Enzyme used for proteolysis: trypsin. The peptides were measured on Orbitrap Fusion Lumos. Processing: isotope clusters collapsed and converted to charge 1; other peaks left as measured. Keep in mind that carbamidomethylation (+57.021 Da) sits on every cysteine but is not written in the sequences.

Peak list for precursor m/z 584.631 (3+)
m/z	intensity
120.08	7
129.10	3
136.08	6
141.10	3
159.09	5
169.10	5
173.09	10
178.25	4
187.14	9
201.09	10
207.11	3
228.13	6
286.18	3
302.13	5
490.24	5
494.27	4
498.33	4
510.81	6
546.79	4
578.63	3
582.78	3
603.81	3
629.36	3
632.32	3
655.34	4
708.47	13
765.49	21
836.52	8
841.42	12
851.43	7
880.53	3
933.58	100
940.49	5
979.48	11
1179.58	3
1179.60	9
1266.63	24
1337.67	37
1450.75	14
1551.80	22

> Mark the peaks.
286.18 y2, 494.27 y4, 851.43 y7, 979.48 y8, 490.24 y8++, 546.79 y9++, 1179.60 y10, 1266.63 y11, 1337.67 y12, 1450.75 y13, 1551.80 y14, 201.09 b2, 302.13 b3, 173.09 a2, 578.63 precursor-H2O+++

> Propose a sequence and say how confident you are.
- AETLASSLQEDLAHTR(+10) - high

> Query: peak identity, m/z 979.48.
m/z 979.48 corresponds to y8, i.e. the last 8 residues (QEDLAHTR), charge 1+.